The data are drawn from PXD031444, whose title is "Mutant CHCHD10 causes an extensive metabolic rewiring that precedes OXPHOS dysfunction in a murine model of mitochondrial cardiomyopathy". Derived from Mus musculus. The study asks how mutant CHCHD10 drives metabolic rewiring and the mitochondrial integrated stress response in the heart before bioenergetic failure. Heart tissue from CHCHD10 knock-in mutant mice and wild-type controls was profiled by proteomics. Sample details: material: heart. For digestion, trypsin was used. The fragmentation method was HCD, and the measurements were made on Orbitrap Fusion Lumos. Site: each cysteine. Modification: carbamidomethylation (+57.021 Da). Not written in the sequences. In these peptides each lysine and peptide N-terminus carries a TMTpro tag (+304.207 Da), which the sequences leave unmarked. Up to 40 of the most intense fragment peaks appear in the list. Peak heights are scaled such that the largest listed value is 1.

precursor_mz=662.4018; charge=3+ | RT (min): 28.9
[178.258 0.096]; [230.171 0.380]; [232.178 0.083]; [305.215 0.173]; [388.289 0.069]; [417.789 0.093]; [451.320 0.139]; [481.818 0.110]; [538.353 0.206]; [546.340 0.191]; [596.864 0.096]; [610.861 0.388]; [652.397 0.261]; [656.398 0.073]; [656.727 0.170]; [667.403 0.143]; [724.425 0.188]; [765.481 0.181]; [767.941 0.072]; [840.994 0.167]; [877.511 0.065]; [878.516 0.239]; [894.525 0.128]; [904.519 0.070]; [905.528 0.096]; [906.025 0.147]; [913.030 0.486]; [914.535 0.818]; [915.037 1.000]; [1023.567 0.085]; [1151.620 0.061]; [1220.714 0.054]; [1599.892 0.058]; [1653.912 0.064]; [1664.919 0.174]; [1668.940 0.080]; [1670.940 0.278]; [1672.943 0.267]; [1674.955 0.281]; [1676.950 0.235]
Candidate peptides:
1) PKQEELNSK, probability 0.99
Molecular formula: C69[13C]21H152N16[15N]6O26 | Theoretical neutral mass: 1984.1775 Da | Cleavages seen: 7 of 8 | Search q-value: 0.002 | Protein: Myosin light chain 3 (Myl3, P09542) | Residues: 108-116 | Organism: Mus musculus | Order not shown by the fragments: P1-K2
Ions assigned: {"b5++": 610.861, "y3": 652.397, "y2": 538.353, "b4++": 546.340, "b7++": 724.425, "y4": 765.481, "whole tag": 305.215, "precursor-NH3+++": 656.727, "b6++": 667.403, "y1": 451.320, "y5": 894.525, "b3++": 481.818, "b2++": 417.789, "y6": 1023.567, "precursor-H2O+++": 656.398, "b8++": 767.941, "y7": 1151.620, "b5": 1220.714}